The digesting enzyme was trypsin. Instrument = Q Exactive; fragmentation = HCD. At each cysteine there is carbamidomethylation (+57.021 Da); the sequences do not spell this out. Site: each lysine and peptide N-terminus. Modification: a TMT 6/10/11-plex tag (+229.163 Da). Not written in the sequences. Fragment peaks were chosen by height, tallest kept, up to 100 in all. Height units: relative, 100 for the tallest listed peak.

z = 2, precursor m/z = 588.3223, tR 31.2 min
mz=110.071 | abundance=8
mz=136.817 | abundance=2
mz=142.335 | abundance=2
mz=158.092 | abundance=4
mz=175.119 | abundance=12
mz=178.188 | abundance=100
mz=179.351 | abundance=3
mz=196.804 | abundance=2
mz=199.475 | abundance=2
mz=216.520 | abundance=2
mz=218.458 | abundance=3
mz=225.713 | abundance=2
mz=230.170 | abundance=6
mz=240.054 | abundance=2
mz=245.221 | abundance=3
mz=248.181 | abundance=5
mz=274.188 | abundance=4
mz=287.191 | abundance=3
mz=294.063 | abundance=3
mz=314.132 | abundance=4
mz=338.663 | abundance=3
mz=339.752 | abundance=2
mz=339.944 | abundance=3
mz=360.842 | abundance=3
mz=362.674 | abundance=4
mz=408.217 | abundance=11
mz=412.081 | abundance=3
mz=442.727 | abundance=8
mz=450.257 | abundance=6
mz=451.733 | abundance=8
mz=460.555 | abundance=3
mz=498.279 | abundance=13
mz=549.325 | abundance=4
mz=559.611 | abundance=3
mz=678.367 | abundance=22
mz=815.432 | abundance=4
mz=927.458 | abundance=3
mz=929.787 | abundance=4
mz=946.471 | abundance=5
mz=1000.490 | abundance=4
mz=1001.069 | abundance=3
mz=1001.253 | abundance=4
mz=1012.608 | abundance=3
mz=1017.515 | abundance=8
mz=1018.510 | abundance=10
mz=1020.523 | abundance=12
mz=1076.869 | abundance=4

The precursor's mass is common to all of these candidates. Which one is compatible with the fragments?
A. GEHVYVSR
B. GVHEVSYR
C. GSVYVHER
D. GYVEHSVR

D, GYVEHSVR. Matching the b and y ions to the spectrum gives 4 for A, 2 for B, 2 for C and 10 for D.

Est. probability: 0.99
Fragment annotation: b4 678.367, y4 498.279, y1 175.119, b5^2 408.217, H immonium 110.071, b6^2 451.733, b6-H2O^2 442.727, b2 450.257, intact tag 230.170, b3 549.325, y2 274.188, y1-NH3 158.092, b5 815.432, b1 287.191